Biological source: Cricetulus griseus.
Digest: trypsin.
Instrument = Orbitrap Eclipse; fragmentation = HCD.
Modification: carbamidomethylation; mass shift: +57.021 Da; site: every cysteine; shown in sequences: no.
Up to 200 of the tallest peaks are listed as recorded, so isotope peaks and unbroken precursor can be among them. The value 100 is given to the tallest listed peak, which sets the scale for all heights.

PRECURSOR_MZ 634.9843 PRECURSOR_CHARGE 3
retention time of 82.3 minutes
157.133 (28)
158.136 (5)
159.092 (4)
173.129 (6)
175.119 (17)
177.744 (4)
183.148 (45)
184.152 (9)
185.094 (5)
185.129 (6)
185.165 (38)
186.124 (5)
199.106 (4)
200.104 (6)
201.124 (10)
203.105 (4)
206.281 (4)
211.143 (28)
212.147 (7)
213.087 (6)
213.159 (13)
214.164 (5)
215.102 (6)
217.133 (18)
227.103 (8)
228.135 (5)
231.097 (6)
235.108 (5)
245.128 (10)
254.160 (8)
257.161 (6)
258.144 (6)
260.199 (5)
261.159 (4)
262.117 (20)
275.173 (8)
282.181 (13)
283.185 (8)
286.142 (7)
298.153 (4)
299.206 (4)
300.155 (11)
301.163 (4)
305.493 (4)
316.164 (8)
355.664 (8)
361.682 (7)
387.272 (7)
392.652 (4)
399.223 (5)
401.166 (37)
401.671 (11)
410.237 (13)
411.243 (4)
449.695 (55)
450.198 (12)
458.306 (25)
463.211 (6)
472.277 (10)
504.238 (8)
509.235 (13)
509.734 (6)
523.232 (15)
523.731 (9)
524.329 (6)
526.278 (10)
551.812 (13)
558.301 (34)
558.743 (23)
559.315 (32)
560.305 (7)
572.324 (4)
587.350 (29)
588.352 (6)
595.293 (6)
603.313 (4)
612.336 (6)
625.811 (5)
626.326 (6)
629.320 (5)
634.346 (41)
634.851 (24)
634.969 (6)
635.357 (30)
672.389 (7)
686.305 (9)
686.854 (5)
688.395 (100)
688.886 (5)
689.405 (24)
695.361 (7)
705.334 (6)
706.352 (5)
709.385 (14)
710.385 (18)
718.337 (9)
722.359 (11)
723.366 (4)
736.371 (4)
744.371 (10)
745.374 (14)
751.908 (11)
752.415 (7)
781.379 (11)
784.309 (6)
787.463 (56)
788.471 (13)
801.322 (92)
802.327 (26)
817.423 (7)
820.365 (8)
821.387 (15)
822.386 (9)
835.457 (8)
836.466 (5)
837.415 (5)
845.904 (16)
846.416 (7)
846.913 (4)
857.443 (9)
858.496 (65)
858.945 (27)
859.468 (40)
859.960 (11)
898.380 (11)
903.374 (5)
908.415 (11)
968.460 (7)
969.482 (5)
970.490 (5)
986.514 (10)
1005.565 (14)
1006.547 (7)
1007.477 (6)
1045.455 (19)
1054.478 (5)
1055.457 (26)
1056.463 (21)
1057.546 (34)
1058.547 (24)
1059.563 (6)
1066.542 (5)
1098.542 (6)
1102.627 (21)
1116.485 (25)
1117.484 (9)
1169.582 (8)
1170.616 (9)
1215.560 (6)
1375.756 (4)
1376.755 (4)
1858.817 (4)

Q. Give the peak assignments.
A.
m/z 175.119: y1
m/z 387.272: y3
m/z 458.306: y4
m/z 587.350: y5
m/z 688.395: y6
m/z 787.463: y7
m/z 858.496: y8
m/z 1005.565: y9
m/z 1102.627: y10
m/z 551.812: y10++
m/z 254.160: b2
m/z 526.278: b5
m/z 686.305: b6
m/z 801.322: b7
m/z 401.166: b7++
m/z 898.380: b8
m/z 449.695: b8++
m/z 1045.455: b9
m/z 523.232: b9++
m/z 1116.485: b10
m/z 558.743: b10++
m/z 1215.560: b11
m/z 257.161: y2-NH3
m/z 509.235: b5-NH3
m/z 784.309: b7-NH3
m/z 392.652: b7-NH3++
m/z 629.320: p-NH3+++
m/z 157.133: internal AI-CO
m/z 173.129: internal VT-CO
m/z 185.129: internal AI
m/z 185.165: internal IV-CO
m/z 201.124: internal VT
m/z 213.087: internal DP
m/z 213.159: internal IV
m/z 217.133: internal PF-CO
m/z 231.097: internal TE
m/z 245.128: internal PF
m/z 316.164: internal PFA
m/z 158.136: internal AI-CO M+1
m/z 214.164: internal IV M+1
m/z 401.671: b7++ M+1
m/z 450.198: b8++ M+1
m/z 523.731: b9++ M+1
m/z 588.352: y5 M+1
m/z 788.471: y7 M+1
m/z 802.327: b7 M+1
m/z 1117.484: b10 M+1

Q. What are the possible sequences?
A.
1. RPSANCDPFAVTEAIVR - very strong
Likely co-fragmented peptide: PLAQLADPWQK/2 at m/z 633.84, with b2 211.143, y2 275.173, b3 282.181, b4 410.237, y4 558.301, b7 709.385, y7 857.443